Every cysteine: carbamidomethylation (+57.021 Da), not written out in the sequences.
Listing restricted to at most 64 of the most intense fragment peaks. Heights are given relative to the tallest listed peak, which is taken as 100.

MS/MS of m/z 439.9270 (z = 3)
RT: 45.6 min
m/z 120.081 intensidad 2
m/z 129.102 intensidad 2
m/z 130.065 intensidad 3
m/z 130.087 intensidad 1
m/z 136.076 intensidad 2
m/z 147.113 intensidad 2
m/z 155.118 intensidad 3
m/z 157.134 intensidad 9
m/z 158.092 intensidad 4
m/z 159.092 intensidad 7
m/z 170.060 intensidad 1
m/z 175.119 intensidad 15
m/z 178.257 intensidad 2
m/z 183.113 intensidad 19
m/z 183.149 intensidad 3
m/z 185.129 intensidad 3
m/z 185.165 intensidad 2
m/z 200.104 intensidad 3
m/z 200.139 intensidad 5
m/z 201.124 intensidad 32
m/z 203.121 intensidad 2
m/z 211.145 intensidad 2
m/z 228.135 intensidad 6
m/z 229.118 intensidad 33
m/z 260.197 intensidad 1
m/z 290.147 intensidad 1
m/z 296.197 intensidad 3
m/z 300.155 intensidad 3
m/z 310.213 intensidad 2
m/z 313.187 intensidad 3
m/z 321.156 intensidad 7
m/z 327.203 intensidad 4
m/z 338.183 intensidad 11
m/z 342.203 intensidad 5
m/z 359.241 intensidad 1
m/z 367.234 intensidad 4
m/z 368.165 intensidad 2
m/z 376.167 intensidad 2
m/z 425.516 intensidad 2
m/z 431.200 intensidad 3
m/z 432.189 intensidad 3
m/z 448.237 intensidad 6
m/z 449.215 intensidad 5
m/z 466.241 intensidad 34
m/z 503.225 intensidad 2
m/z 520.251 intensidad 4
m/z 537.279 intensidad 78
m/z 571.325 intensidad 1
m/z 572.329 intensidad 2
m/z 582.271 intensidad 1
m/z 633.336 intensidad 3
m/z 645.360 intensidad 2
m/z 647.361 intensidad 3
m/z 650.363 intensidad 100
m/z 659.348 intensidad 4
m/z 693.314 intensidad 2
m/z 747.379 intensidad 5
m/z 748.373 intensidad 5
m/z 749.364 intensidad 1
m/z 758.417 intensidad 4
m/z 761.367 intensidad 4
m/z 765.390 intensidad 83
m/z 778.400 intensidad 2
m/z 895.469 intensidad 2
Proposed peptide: PLVIHVNELQR
Confidence: leaning
Alternatives: none found
Neutral mass: 1316.759 Da
Fragment annotation:
m/z 120.081 intensidad 2 (n/a)
m/z 129.102 intensidad 2 (n/a)
m/z 130.065 intensidad 3 (n/a)
m/z 130.087 intensidad 1 (n/a)
m/z 136.076 intensidad 2 (n/a)
m/z 147.113 intensidad 2 (n/a)
m/z 155.118 intensidad 3 (n/a)
m/z 157.134 intensidad 9 (n/a)
m/z 158.092 intensidad 4 (y(1)-NH3)
m/z 159.092 intensidad 7 (n/a)
m/z 170.060 intensidad 1 (n/a)
m/z 175.119 intensidad 15 (y(1))
m/z 178.257 intensidad 2 (n/a)
m/z 183.113 intensidad 19 (n/a)
m/z 183.149 intensidad 3 (a(2))
m/z 185.129 intensidad 3 (n/a)
m/z 185.165 intensidad 2 (n/a)
m/z 200.104 intensidad 3 (n/a)
m/z 200.139 intensidad 5 (n/a)
m/z 201.124 intensidad 32 (n/a)
m/z 203.121 intensidad 2 (n/a)
m/z 211.145 intensidad 2 (b(2))
m/z 228.135 intensidad 6 (n/a)
m/z 229.118 intensidad 33 (n/a)
m/z 260.197 intensidad 1 (n/a)
m/z 290.147 intensidad 1 (n/a)
m/z 296.197 intensidad 3 (n/a)
m/z 300.155 intensidad 3 (n/a)
m/z 310.213 intensidad 2 (b(3))
m/z 313.187 intensidad 3 (n/a)
m/z 321.156 intensidad 7 (n/a)
m/z 327.203 intensidad 4 (n/a)
m/z 338.183 intensidad 11 (n/a)
m/z 342.203 intensidad 5 (n/a)
m/z 359.241 intensidad 1 (n/a)
m/z 367.234 intensidad 4 (n/a)
m/z 368.165 intensidad 2 (n/a)
m/z 376.167 intensidad 2 (n/a)
m/z 425.516 intensidad 2 (n/a)
m/z 431.200 intensidad 3 (n/a)
m/z 432.189 intensidad 3 (n/a)
m/z 448.237 intensidad 6 (y(7)++)
m/z 449.215 intensidad 5 (n/a)
m/z 466.241 intensidad 34 (n/a)
m/z 503.225 intensidad 2 (n/a)
m/z 520.251 intensidad 4 (n/a)
m/z 537.279 intensidad 78 (n/a)
m/z 571.325 intensidad 1 (n/a)
m/z 572.329 intensidad 2 (b(10)++)
m/z 582.271 intensidad 1 (n/a)
m/z 633.336 intensidad 3 (n/a)
m/z 645.360 intensidad 2 (n/a)
m/z 647.361 intensidad 3 (n/a)
m/z 650.363 intensidad 100 (n/a)
m/z 659.348 intensidad 4 (y(5))
m/z 693.314 intensidad 2 (n/a)
m/z 747.379 intensidad 5 (n/a)
m/z 748.373 intensidad 5 (n/a)
m/z 749.364 intensidad 1 (n/a)
m/z 758.417 intensidad 4 (y(6))
m/z 761.367 intensidad 4 (n/a)
m/z 765.390 intensidad 83 (n/a)
m/z 778.400 intensidad 2 (n/a)
m/z 895.469 intensidad 2 (y(7))

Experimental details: The sample was prepared from Moorella thermoacetica ATCC 39073. Recorded for this sample: strain: ATCC 39073. Cleavage enzyme: trypsin. Recorded with HCD fragmentation (instrument: Orbitrap Fusion Lumos).